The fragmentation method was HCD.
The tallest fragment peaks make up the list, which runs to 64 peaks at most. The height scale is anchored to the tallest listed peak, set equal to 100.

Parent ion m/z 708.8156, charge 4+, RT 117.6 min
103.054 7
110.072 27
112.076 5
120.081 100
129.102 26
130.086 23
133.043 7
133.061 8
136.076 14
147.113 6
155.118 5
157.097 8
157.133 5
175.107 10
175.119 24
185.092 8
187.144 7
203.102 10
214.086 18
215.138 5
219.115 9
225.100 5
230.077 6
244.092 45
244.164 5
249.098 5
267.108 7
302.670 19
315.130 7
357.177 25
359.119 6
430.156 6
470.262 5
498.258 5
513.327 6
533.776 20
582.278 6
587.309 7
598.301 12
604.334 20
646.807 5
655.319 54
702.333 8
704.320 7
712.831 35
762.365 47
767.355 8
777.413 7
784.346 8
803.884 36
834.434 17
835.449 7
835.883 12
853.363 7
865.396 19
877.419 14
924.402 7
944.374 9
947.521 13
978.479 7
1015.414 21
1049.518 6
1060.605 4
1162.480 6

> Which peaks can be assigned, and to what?
175.119 y(1)+, 604.334 y(4)+, 302.670 y(4)++, 498.258 y(7)++, 533.776 y(8)++, 598.301 y(9)++, 655.319 y(10)++, 712.831 y(11)++, 762.365 y(12)++, 835.883 y(13)++, 203.102 b(2)+, 784.346 b(7)+, 944.374 b(8)+, 1015.414 b(9)+, 1162.480 b(10)+, 587.309 y(4)-NH3+, 702.333 y(5)-NH3+, 865.396 y(6)-NH3+, 978.479 y(7)-NH3+, 1049.518 y(8)-NH3+, 646.807 y(10)-NH3++, 803.884 y(13)-CH4SO++, 185.092 b(2)-H2O+, 175.107 a(2)+, 187.144 internal-TL-CO, 215.138 internal-TL, 225.100 internal-HS, 230.077 internal-DN, 244.092 internal-NE, 249.098 internal-EH-H2O, 267.108 internal-EH, 315.130 internal-NEA, 359.119 internal-DNE, 430.156 internal-DNEA, 110.072 immonium H, 120.081 immonium F, 133.043 immonium C(cam), 136.076 immonium Y

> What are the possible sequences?
TTLEHSDC[Carbamidomethyl]AFM[Oxidation]VDNEAIYDIC[Carbamidomethyl]RR
Posterior probability: 99%

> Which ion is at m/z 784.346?
That peak, m/z 784.346, is b(7)+: the first 7 residues (TTLEHSD), charge 1+.

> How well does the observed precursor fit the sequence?
The error is +0.7 ppm, given a calculated m/z of 708.8151.